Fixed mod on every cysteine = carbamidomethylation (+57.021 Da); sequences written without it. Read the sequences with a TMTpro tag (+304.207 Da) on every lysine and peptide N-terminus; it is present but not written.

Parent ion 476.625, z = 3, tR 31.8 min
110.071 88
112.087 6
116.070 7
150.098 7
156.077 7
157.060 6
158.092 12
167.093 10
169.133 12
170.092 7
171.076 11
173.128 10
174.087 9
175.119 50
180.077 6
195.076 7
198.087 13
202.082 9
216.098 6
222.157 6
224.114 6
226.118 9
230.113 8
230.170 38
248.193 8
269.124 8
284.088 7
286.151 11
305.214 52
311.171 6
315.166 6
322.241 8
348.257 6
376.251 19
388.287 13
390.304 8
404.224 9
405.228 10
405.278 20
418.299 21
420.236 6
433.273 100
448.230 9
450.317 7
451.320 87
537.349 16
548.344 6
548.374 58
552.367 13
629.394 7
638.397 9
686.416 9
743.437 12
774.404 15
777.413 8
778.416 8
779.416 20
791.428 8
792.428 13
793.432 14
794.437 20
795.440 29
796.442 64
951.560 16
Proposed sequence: QPVGGHPK
How sure: 99%
PTMs: only the fixed ones
Molecular formula: C52[13C]14H108N14[15N]4O16
Bonds covered: 6 of 7
Measured neutral mass: 1426.853 Da
Assignments: 451.320 is y1, 548.374 is y2, 433.273 is b1, 629.394 is b3, 686.416 is b4, 743.437 is b5, 405.278 is a1, 311.171 is int PVGG, 448.230 is int PVGGH, 110.071 is immonium H, 305.214 is whole tag

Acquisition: Sample origin: Mus musculus. The sample: material: chondrocytes; extract: total protein (unenriched); fraction: 08. Cleavage enzyme: trypsin. Instrument | Orbitrap Fusion Lumos.